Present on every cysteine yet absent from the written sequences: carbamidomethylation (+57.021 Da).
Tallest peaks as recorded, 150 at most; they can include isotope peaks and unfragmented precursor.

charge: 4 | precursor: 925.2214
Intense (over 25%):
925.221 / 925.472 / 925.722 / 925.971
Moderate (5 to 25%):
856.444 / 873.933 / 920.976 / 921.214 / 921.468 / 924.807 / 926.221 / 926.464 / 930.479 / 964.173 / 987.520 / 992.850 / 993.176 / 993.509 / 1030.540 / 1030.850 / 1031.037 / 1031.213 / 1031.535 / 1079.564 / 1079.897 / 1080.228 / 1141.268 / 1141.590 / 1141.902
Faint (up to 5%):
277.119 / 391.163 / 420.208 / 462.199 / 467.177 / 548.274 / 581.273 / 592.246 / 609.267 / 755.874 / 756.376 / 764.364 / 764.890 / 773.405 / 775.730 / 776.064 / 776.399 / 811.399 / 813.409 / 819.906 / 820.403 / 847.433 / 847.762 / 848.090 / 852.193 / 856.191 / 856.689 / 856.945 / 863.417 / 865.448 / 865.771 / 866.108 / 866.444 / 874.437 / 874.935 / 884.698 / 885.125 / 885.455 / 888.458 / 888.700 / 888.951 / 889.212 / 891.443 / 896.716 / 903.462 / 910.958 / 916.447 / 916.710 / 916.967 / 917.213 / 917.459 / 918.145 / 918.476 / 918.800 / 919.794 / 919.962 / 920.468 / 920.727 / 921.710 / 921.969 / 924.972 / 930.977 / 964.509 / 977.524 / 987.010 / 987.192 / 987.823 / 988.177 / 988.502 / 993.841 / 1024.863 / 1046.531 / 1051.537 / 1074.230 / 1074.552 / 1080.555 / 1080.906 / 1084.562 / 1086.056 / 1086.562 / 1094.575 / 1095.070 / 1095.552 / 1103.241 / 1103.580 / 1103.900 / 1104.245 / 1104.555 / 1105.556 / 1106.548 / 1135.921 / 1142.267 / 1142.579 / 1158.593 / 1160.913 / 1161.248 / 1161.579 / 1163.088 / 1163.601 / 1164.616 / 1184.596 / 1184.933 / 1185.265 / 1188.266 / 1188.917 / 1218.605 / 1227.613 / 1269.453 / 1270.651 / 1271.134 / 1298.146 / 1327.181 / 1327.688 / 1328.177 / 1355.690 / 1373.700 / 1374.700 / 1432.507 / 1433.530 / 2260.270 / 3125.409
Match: FENAFLSHVISQHQSLLGNIRSDGK(+42.01)ISEQSDAK
Estimated probability: 0.70
Precursor neutral mass: 3696.856 Da
Explained peaks: 420.21 y4; 548.27 y5; 1104.56 y10; 873.93 y16++; 930.48 y17++; 987.01 y18++; 1030.54 y19++; 1094.58 y20++; 1163.09 y21++; 775.73 y21+++; 1270.65 y23++; 847.43 y23+++; 1327.18 y24++; 885.13 y24+++; 918.15 y25+++; 992.85 y27+++; 1079.56 y29+++; 1103.24 y30+++; 1141.27 y31+++; 856.19 y31++++; 888.46 y32++++; 277.12 b2; 391.16 b3; 462.20 b4; 609.27 b5; 1158.59 b10; 1373.70 b12; 755.87 b13++; 819.91 b14++; 863.42 b15++; 919.96 b16++; 865.45 b23+++; 1160.91 b31+++; 1184.60 b32+++; 921.47 y17-H2O++; 1086.06 y20-NH3++; 1218.61 y22-NH3++; 592.25 b5-NH3; 1227.61 b11-H2O; 1355.69 b12-H2O; 811.40 b14-NH3++; 910.96 b16-H2O++; 581.27 a5; 920.73 prec-H2O++++; 920.98 prec-NH3++++; 925.22 prec++++; 756.38 b13++ 13C; 776.06 y21+++ 13C; 776.40 y21+++ 13C2; 820.40 b14++ 13C; 847.76 y23+++ 13C; 848.09 y23+++ 13C2; 856.44 y31++++ 13C; 856.69 y31++++ 13C2; 856.95 y31++++ 13C3; 874.44 y16++ 13C; 874.94 y16++ 13C2; 885.46 y24+++ 13C; 918.48 y25+++ 13C; 920.47 b16++ 13C; 921.97 y17-H2O++ 13C; 925.47 prec++++ 13C; 925.72 prec++++ 13C2; 925.97 prec++++ 13C3; 930.98 y17++ 13C; 987.52 y18++ 13C; 993.18 y27+++ 13C; 993.51 y27+++ 13C2; 993.84 y27+++ 13C3; 1031.04 y19++ 13C; 1031.54 y19++ 13C2; 1079.90 y29+++ 13C; 1080.23 y29+++ 13C2; 1080.56 y29+++ 13C3; 1086.56 y20-NH3++ 13C; 1095.07 y20++ 13C; 1103.58 y30+++ 13C; 1105.56 y10 13C; 1161.25 b31+++ 13C; 1161.58 b31+++ 13C2; 1184.93 b32+++ 13C; 1185.27 b32+++ 13C2; 1327.69 y24++ 13C; 1374.70 b12 13C

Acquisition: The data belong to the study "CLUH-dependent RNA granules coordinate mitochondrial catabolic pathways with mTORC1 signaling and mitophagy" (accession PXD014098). Species: Mus musculus. Recorded for this sample: material: primary hepatocytes; genotype: liver-specific Cluh knockout. Proteolysis was carried out with trypsin. Instrument: Q Exactive, HCD.